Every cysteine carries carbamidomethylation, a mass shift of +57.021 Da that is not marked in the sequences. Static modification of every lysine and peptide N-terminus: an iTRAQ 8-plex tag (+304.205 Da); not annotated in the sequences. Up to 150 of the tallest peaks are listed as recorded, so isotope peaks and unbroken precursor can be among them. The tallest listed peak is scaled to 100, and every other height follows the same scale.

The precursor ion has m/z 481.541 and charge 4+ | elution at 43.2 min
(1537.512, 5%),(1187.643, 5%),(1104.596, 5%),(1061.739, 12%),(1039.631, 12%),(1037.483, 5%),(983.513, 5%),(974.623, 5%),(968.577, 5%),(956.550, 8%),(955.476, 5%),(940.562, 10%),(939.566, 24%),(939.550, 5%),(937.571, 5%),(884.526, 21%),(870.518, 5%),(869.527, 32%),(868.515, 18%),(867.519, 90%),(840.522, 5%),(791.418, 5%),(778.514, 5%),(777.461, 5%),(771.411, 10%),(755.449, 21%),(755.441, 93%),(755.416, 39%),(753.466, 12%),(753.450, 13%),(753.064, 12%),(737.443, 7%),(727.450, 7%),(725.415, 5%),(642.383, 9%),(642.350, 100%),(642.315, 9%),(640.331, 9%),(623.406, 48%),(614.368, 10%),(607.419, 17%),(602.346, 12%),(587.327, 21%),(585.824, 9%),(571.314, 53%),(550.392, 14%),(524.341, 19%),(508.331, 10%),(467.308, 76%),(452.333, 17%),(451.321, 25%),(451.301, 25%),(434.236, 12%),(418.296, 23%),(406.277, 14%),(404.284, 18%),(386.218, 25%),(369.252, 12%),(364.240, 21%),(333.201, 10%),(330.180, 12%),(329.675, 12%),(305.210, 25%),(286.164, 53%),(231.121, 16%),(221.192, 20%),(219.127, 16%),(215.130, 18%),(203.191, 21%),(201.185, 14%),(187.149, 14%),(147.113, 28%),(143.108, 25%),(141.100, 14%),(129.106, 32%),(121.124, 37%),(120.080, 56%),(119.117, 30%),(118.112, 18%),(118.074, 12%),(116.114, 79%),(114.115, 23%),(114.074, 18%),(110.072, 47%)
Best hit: EHALLAYTLGVK
Match probability: 0.99
Mods: only the fixed ones | Monoisotopic mass: 1922.1451 Da | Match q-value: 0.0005 | Precursor neutral mass: 1922.135 Da
Peak labels: y1 at 451.32; y2 at 550.39; y3 at 607.42; b2 at 571.31; b2^2+ at 286.16; b3 at 642.35; b4 at 755.44; b6 at 939.55; b8^2+ at 602.35; b4-H2O at 737.44; a3 at 614.37; a4 at 727.45; internal ALLA at 369.25; imm(H) at 110.07; reporter at 114.12; reporter at 116.11; reporter at 118.11; reporter at 119.12

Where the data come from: The biological source of the sample is Felis catus. Conditions of this sample: time: 7 days post-infection. Enzyme: trypsin. The data come from TripleTOF 5600.